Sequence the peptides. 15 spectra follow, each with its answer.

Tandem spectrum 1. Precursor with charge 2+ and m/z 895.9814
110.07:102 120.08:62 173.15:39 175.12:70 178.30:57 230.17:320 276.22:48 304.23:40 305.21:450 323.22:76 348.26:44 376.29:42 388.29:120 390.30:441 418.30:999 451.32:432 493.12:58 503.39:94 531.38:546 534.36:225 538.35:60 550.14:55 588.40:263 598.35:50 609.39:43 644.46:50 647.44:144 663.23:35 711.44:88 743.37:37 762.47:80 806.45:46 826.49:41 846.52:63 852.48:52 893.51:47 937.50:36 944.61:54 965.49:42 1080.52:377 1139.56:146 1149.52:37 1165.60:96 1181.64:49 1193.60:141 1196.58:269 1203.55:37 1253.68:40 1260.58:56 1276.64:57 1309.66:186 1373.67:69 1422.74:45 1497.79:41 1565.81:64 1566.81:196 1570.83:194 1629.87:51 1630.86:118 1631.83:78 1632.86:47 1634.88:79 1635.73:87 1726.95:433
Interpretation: [+304.2071]-LLGPC[+45.9877]MDIM[+15.9949]K[+304.2071]
Confidence: probable
Protein match: cAMP-dependent protein kinase type II-alpha regulatory subunit (Prkar2a, P12367)
Organism: Mus musculus
Ion assignments:
ion	m/z
b1+	418.30
b2+	531.38
tag ion	305.21
a1+	390.30
y1+	451.32
b7+	1080.52
y8-CH4SO+	1196.58
b3+	588.40
y2-CH4SO+	534.36
y9-CH4SO+	1309.66
y7-CH4SO+	1139.56
y3-CH4SO+	647.44
b8+	1193.60
a8+	1165.60
a2+	503.39
y3+	711.44
y4-CH4SO+	762.47
y9+	1373.67
int(PC[+45.9877]MD)	493.12
b9-CH4SO+	1276.64
y8+	1260.58
y2+	598.35
y5-CH4SO+	893.51
b6+	965.49
y7+	1203.55
a6+	937.50

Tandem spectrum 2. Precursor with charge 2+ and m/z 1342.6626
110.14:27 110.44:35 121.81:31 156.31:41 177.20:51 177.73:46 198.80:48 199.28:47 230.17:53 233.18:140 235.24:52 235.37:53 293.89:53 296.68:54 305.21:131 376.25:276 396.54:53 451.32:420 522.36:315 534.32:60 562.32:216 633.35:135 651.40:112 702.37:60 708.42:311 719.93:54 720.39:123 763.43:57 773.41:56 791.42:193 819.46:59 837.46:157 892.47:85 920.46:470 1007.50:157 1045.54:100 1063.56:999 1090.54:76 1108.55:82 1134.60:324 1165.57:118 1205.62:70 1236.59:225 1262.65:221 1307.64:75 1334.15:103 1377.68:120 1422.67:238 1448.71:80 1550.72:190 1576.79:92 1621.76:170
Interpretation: [+304.2071]-AGEASAESTGAADGAAPEEGEAK[+304.2071]
Confidence: confident
Mods: a TMTpro tag on the N-terminus and a TMTpro tag on K23
Molecular formula: C98[13C]14H180N26[15N]4O45
Monoisotopic mass: 2683.3070 Da
Intensity explained: 87%
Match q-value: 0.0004
Protein match: Brain acid soluble protein 1 (Basp1, Q91XV3)
Organism: Mus musculus
Ion assignments:
ion	m/z
y7+	1063.56
b7+	920.46
y1+	451.32
y8+	1134.60
y2+	522.36
y4+	708.42
b1+	376.25
b13+	1422.67
b11+	1236.59
y10+	1262.65
b3+	562.32
b6+	791.42
b15+	1550.72
b16+	1621.76
b8+	1007.50
y5+	837.46
b4+	633.35
tag ion	305.21
b5+	720.39
y11+	1377.68
b10+	1165.57
y3+	651.40
prec-NH3++	1334.15
y7-H2O+	1045.54
y14+	1576.79
a7+	892.47
b9+	1108.55
y12+	1448.71
b9-H2O+	1090.54
b12+	1307.64
a3+	534.32
b5-H2O+	702.37
y5-H2O+	819.46
b6-H2O+	773.41

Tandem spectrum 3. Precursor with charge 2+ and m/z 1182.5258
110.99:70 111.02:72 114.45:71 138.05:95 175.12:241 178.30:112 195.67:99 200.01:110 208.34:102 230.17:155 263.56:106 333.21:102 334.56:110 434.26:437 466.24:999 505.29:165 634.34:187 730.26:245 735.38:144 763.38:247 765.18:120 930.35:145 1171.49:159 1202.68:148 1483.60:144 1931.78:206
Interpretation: [+304.2071]-EAEETQNSLQAEC[+45.9877]DQYR
Confidence: probable
Protein match: Ribosome-binding protein 1 (Rrbp1, Q99PL5)
Organism: Mus musculus
Ion assignments:
ion	m/z
y3+	466.24
b1+	434.26
b4+	763.38
y5+	730.26
y1+	175.12
b3+	634.34
b2+	505.29
y9+	1171.49
y7+	930.35
a4+	735.38
y12-NH3+	1483.60

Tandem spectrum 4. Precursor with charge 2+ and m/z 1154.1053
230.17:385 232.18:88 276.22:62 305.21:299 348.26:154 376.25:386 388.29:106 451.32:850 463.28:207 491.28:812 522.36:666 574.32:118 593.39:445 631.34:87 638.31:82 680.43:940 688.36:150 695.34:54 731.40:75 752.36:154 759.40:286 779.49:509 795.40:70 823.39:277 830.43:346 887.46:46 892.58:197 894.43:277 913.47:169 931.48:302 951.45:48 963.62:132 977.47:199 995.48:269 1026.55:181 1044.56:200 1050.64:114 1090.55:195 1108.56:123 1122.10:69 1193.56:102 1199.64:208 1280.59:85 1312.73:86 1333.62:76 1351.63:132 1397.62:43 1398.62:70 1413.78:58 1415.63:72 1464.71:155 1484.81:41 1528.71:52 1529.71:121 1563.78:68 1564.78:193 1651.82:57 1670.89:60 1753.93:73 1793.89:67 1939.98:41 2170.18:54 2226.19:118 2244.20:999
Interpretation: [+304.2071]-ADM[+15.9949]GGAATIC[+45.9877]SAIVSAAK[+304.2071]
Confidence: probable
Protein match: Cytosol aminopeptidase (Lap3, Q9CPY7)
Organism: Mus musculus
Ion assignments:
ion	m/z
y4+	680.43
y1+	451.32
b2+	491.28
y2+	522.36
y5+	779.49
y3+	593.39
b1+	376.25
b7-CH4SO+	830.43
b8-CH4SO+	931.48
tag ion	305.21
b6-CH4SO+	759.40
b7+	894.43
b6+	823.39
b8+	995.48
y9+	1199.64
a2+	463.28
b9-CH4SO+	1044.56
b8-H2O+	977.47
y6+	892.58
b9-H2O+	1090.55
b13-CH4SO+	1464.71
a1+	348.26
b5+	752.36
b5-CH4SO+	688.36
y7+	963.62
b12-CH4SO+	1351.63
b9+	1108.56
b3-CH4SO+	574.32
y8+	1050.64
b10-CH4SO+	1193.56
b4-CH4SO+	631.34
y10+	1312.73
b11-CH4SO+	1280.59
b3+	638.31
b12+	1415.63
a6+	795.40
b12-H2O+ M+1	1398.62
prec-CH4SO++	1122.10
b14-CH4SO+	1563.78
y11+	1413.78
b4+	695.34
b13+	1528.71
b12-H2O+	1397.62
y12+	1484.81

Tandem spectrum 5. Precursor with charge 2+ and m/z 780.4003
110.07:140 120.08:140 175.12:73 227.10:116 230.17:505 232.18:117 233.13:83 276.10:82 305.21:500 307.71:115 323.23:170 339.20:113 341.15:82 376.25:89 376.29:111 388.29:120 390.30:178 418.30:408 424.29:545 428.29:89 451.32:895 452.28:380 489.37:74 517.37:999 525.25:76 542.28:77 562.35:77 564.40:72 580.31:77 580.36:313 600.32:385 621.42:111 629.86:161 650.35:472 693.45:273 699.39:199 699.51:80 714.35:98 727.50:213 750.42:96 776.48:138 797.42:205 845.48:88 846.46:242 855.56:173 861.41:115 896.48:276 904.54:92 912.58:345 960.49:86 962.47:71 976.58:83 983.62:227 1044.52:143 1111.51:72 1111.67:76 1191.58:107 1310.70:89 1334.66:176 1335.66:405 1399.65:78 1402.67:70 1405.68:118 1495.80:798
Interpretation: [+304.2071]-FM[+15.9949]DFVC[+45.9877]K[+304.2071]
Confidence: probable
Protein match: Sortilin-related receptor (Sorl1, O88307)
Organism: Mus musculus
Ion assignments:
ion	m/z
y1+	451.32
a1+	424.29
tag ion	305.21
b3-CH4SO+	650.35
y2+	600.32
b1+	452.28
b5-CH4SO+	896.48
y4+	846.46
b4-CH4SO+	797.42
y3+	699.39
y6-CH4SO+	1044.52
immonium F	120.08
b4+	861.41
b3+	714.35
b5+	960.49

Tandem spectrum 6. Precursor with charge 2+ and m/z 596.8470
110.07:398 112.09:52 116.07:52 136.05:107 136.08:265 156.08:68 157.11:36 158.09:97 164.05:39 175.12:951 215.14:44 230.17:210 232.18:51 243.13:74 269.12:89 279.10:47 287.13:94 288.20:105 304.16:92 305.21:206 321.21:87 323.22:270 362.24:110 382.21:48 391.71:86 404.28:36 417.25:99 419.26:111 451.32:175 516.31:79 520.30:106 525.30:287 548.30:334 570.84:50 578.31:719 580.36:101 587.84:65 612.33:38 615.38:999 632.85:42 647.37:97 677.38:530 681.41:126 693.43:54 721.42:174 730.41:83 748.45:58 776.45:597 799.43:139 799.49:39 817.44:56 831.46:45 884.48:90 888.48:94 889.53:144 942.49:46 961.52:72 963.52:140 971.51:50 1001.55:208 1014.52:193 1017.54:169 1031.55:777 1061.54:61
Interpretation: [+304.2071]-GTDVVLER
Confidence: confident
Mods: a TMTpro tag on the N-terminus
Molecular formula: C45[13C]7H90N12[15N]2O17
Monoisotopic mass: 1191.6784 Da
Intensity explained: 47%
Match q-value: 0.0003
Protein match: Intracellular hyaluronan-binding protein 4 (Habp4, Q9JKS5)
Organism: Mus musculus
Ion assignments:
ion	m/z
y5+	615.38
y1+	175.12
b3+	578.31
b5+	776.45
b4+	677.38
tag ion	305.21
b6+	889.53
b1+	362.24
y3+	417.25
y1-NH3+	158.09
y2-NH3+	287.13
y2+	304.16
y6+	730.41
y4+	516.31
int(LE)	243.13
prec-H2O++	587.84
a5+	748.45
immonium R-NH3	112.09
y7+	831.46
int(LE-CO)	215.14
y1-H2O+	157.11

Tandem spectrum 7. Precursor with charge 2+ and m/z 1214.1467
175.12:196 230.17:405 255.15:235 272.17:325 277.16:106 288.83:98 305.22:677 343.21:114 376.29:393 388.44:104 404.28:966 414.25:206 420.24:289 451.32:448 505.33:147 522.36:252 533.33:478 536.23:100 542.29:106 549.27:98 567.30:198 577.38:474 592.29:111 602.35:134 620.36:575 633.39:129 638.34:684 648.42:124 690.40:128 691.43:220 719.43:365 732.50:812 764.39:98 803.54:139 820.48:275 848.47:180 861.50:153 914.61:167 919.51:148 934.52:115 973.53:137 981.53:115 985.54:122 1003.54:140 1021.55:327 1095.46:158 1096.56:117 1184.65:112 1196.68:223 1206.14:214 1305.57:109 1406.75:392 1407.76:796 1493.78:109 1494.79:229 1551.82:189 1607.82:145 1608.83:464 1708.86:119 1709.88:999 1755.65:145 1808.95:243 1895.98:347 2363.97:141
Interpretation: [+304.2071]-VESVTGGSPLTNQYYLAAPR
Confidence: confident
Mods: a TMTpro tag on the N-terminus
Molecular formula: C102[13C]7H172N26[15N]2O34
Monoisotopic mass: 2426.2766 Da
Intensity explained: 40%
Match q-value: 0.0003
Protein match: All-trans-retinol 13,14-reductase (Retsat, Q64FW2)
Organism: Mus musculus
Ion assignments:
ion	m/z
b1+	404.28
tag ion	305.22
b3+	620.36
b2+	533.33
a1+	376.29
y12+	1406.75
b4+	719.43
b8+	1021.55
y2+	272.17
b5+	820.48
y2-NH3+	255.15
a4+	691.43
y4+	414.25
y1+	175.12
a2+	505.33
y15+	1607.82
b8-H2O+	1003.54
b3-H2O+	602.35
y6+	690.40
y16+	1708.86
b7+	934.52
y8+	981.53
y3+	343.21
y13+	1493.78

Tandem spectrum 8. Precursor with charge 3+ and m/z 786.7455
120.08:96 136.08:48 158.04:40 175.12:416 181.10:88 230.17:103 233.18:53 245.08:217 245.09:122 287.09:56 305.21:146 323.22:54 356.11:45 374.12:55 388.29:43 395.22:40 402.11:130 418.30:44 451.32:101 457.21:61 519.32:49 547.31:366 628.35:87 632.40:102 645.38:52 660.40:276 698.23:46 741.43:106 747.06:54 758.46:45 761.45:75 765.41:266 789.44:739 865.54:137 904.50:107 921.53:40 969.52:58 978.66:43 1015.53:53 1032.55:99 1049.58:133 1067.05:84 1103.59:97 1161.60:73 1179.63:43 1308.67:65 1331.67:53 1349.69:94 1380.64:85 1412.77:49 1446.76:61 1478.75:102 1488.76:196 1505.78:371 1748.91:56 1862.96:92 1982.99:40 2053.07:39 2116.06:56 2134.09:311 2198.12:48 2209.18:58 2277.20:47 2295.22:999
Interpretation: [+304.2071]-QNLEPM[+15.9949]FEQYISNLRR
Confidence: confident
Mods: a TMTpro tag on the N-terminus and oxidation on M6
Molecular formula: C97[13C]7H165N27[15N]2O31S
Monoisotopic mass: 2357.2123 Da
Intensity explained: 48%
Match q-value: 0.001
Ion assignments:
ion	m/z
b4+	789.44
y1+	175.12
y12-CH4SO+	1505.78
b2+	547.31
b3+	660.40
prec-CH4SO+++	765.41
tag ion	305.21
y8+	1049.58
y7-NH3+	904.50
y6-NH3+	741.43
a3+	632.40
y8-NH3+	1032.55
immonium F	120.08
y5-NH3+	628.35
a4+	761.45
y9-NH3+	1161.60
y10-NH3+	1308.67
b6-CH4SO+	969.52
y5+	645.38
a2+	519.32
immonium Y	136.08
y6+	758.46
y7+	921.53

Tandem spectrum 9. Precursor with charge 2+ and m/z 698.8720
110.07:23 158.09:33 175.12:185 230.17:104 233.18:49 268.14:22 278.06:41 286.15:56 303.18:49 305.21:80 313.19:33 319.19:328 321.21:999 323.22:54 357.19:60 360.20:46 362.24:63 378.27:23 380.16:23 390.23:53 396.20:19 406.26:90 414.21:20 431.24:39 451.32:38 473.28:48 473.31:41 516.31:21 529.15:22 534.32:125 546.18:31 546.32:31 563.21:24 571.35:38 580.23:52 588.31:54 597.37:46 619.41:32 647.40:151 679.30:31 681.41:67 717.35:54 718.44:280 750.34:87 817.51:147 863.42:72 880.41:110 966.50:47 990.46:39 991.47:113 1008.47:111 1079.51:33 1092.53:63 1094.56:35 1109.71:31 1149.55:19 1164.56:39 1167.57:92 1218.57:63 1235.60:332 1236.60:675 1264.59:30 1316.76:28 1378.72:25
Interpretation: [+304.2071]-TQLAVC[+45.9877]QQR
Confidence: probable
Protein match: Peptidyl-prolyl cis-trans isomerase FKBP4 (Fkbp4, P30416)
Organism: Mus musculus
Ion assignments:
ion	m/z
b4+	718.44
y1+	175.12
b3+	647.40
b5+	817.51
b2+	534.32
b1+	406.26
y6+	750.34
tag ion	305.21
y7+	863.42
y2-NH3+	286.15
y4+	580.23
y2+	303.18
b6+	966.50
y3+	431.24
b7+	1094.56
int(QLA)	313.19
y1-NH3+	158.09
a3+	619.41
y5+	679.30
y4-NH3+	563.21
a1+	378.27
b2-H2O+	516.31
y3-NH3+	414.21

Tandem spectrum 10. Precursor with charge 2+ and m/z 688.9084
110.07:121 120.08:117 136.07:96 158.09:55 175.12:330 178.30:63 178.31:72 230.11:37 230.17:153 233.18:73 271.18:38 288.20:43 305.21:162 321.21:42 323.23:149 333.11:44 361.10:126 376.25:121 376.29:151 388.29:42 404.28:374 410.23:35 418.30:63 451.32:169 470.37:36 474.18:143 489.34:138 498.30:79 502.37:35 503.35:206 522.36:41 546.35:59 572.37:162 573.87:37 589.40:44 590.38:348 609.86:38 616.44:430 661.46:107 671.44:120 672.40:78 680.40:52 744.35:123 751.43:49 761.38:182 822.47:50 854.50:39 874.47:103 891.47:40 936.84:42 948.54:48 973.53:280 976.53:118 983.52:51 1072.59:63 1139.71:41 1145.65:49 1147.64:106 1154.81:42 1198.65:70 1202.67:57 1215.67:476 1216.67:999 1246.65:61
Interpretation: [+304.2071]-VVLPC[+45.9877]NLLR
Confidence: probable
Protein match: DNA-directed RNA polymerase II subunit RPB1 (Polr2a, P08775)
Organism: Mus musculus
Ion assignments:
ion	m/z
b3+	616.44
b1+	404.28
y1+	175.12
y8+	973.53
b2+	503.35
y6+	761.38
tag ion	305.21
a1+	376.29
int(LPC[+45.9877]N)	474.18
int(PC[+45.9877]N)	361.10
y6-NH3+	744.35
b6+	976.53
y7+	874.47
y4-NH3+	498.30
b7-NH3+	1072.59
y1-NH3+	158.09
prec-NH3++	680.40
a6+	948.54
y2+	288.20
y2-NH3+	271.18

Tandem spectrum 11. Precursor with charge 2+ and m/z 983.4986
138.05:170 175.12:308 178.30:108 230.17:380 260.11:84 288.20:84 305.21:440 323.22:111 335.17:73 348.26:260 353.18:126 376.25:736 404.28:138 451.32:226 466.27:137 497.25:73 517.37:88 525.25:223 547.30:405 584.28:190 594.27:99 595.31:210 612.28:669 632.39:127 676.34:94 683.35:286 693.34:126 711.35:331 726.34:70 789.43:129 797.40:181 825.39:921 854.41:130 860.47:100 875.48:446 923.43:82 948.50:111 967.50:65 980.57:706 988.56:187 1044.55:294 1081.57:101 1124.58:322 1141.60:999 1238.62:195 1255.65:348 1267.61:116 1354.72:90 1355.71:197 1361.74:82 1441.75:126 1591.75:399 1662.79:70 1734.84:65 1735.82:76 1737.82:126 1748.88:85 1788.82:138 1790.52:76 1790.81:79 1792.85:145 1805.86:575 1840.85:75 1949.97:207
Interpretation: [+304.2071]-AC[+45.9877]SVNPPSAIEMQLR
Confidence: probable
Protein match: Protein ITPRID2 (Itprid2, Q922B9)
Organism: Mus musculus
Ion assignments:
ion	m/z
y10+	1141.60
b5+	825.39
b1+	376.25
b3+	612.28
tag ion	305.21
y4+	547.30
y11+	1255.65
b4+	711.35
y10-NH3+	1124.58
y1+	175.12
y9+	1044.55
a4+	683.35
a1+	348.26
b2+	525.25
int(PPSAIE)	595.31
y11-NH3+	1238.62
a3+	584.28
a5+	797.40
int(PPSAI)	466.27
y6+	789.43
int(PPSA)	353.18
y13+	1441.75
b4-H2O+	693.34
y7+	860.47
b3-H2O+	594.27
y5+	676.34
y12+	1354.72
y2+	288.20
int(MQ)	260.11
a2+	497.25

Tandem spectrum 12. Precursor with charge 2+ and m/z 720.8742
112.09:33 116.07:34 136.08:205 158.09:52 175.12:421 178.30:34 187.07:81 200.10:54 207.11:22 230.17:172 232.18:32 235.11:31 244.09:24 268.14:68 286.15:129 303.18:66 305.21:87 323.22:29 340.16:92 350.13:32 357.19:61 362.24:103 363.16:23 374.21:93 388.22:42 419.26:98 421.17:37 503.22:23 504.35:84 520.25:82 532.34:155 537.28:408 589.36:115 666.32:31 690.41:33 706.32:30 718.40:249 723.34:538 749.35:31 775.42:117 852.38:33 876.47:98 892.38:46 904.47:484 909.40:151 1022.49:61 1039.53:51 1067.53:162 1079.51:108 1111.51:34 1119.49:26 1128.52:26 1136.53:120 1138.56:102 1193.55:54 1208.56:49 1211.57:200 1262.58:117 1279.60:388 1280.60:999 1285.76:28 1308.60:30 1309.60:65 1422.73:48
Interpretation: [+304.2071]-GGLGEGEYAQR
Confidence: confident
Mods: a TMTpro tag on the N-terminus
Molecular formula: C55[13C]7H98N16[15N]2O21
Monoisotopic mass: 1439.7329 Da
Intensity explained: 64%
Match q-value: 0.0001
Protein match: Striated muscle-specific serine/threonine-protein kinase (Speg, Q62407)
Organism: Mus musculus
Ion assignments:
ion	m/z
y6+	723.34
b7+	904.47
y1+	175.12
y4+	537.28
b5+	718.40
immonium Y	136.08
b8+	1067.53
b3+	532.34
y8+	909.40
y2-NH3+	286.15
b6+	775.42
b4+	589.36
y10+	1079.51
b1+	362.24
b9+	1138.56
a7+	876.47
b2+	419.26
y3+	374.21
tag ion	305.21
a3+	504.35
y4-NH3+	520.25
int(GE)	187.07
y2+	303.18
y3-NH3+	357.19
y9+	1022.49
int(AQ)	200.10
y1-NH3+	158.09
a8+	1039.53
y8-NH3+	892.38
int(GEYA)	421.17
immonium R-NH3	112.09
a5+	690.41
y7+	852.38
int(GEY)	350.13
int(YA)	235.11
y5+	666.32
y6-NH3+	706.32
int(GEG)	244.09
int(YAQ)	363.16
int(YA-CO)	207.11

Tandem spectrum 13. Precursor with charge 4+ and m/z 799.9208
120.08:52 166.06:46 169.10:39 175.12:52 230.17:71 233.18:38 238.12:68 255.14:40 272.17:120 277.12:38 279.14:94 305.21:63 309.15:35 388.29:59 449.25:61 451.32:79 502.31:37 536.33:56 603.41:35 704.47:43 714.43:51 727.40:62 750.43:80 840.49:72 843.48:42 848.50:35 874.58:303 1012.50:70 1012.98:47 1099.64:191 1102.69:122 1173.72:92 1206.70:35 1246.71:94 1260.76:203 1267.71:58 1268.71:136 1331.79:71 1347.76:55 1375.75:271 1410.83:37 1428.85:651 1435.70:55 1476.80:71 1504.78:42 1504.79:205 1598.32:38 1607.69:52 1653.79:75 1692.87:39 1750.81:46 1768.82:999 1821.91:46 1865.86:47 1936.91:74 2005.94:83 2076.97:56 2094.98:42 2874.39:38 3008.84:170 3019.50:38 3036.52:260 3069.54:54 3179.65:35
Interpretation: [+304.2071]-ERPGLIEFEEC[+45.9877]DPASAVEGIK[+304.2071]PR
Confidence: probable
Protein match: F-BAR domain only protein 2 (Fcho2, Q3UQN2)
Organism: Mus musculus
Ion assignments:
ion	m/z
b12+	1768.82
y11+	1428.85
y5+	874.58
b9+	1375.75
b10+	1504.79
y9+	1260.76
b7+	1099.64
y7+	1102.69
y2+	272.17
b8+	1246.71
y8+	1173.72
b15-H2O+	2005.94
b11+	1653.79
b14+	1936.91
b5-NH3+	840.49
y10+	1331.79
a10+	1476.80
tag ion	305.21
b4-NH3+	727.40
b16-H2O+	2076.97
a9+	1347.76
immonium F	120.08
y1+	175.12
b13+	1865.86
b12-H2O+	1750.81
y14+	1821.91
y3+	704.47
b16+	2094.98
y2-NH3+	255.14
int(PA)	169.10
y13+	1692.87
int(EF)	277.12
y11-H2O+	1410.83
y6++	502.31
int(GIK[+304.2071])	603.41

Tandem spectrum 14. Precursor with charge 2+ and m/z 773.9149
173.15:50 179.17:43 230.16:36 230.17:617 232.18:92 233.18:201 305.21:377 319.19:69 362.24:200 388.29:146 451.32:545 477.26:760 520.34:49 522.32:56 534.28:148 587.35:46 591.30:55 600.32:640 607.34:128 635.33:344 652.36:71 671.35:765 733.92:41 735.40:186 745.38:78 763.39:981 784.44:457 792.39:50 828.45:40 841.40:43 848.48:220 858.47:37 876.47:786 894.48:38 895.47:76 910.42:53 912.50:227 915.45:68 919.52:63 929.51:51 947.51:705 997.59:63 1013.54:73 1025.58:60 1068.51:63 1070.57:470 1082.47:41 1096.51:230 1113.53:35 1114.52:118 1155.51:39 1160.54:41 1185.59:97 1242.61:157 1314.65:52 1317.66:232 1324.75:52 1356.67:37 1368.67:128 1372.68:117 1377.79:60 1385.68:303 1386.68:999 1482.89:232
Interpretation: [+304.2071]-GDGTQLAC[+45.9877]K[+304.2071]
Confidence: probable
Protein match: Titin (Ttn, A2ASS6)
Organism: Mus musculus
Ion assignments:
ion	m/z
b5+	763.39
b6+	876.47
y3+	671.35
b2+	477.26
b7+	947.51
y2+	600.32
y1+	451.32
y7+	1070.57
y4+	784.44
tag ion	305.21
b4+	635.33
b8+	1096.51
y5+	912.50
a6+	848.48
b1+	362.24
a5+	735.40
b3+	534.28
a4+	607.34
y8+	1185.59
b5-H2O+	745.38
y5-NH3+	895.47
y6+	1013.54
a7+	919.52
a8+	1068.51
b7-H2O+	929.51
b6-H2O+	858.47

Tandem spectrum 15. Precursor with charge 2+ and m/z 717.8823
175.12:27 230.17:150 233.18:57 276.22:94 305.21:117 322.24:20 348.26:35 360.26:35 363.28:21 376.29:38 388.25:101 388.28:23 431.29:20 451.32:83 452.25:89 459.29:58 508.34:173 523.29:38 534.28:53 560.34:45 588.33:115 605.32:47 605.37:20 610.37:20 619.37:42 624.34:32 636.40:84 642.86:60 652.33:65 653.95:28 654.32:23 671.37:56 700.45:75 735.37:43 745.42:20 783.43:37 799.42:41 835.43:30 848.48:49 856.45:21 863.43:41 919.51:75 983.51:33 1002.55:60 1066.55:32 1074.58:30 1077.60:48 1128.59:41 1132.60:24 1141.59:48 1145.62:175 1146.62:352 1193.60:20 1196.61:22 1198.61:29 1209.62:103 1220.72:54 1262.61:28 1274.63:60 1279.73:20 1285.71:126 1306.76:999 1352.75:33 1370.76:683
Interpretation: [+304.2071]-M[+15.9949]AEM[+15.9949]QGK[+304.2071]
Confidence: probable
Mods: a TMTpro tag on the N-terminus, oxidation on M1, oxidation on M4 and a TMTpro tag on K7
Molecular formula: C47[13C]14H105N11[15N]4O19S2
Monoisotopic mass: 1433.7504 Da
Intensity explained: 22%
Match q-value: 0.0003
Ion assignments:
ion	m/z
y2+	508.34
tag ion	305.21
b3-CH4SO+	588.33
b1+	452.25
y3+	636.40
y1+	451.32
y6-CH4SO+	919.51
b3+	652.33
b2-CH4SO+	459.29
y5-CH4SO+	848.48
b4-CH4SO+	735.37
y3-NH3+	619.37
b5-CH4SO+	863.43
b2+	523.29
y4+	783.43
y6+	983.51
a3+	624.34

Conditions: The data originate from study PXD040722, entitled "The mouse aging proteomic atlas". Sampled organism(s): Mus musculus. enzyme=trypsin. The data come from Orbitrap Fusion Lumos.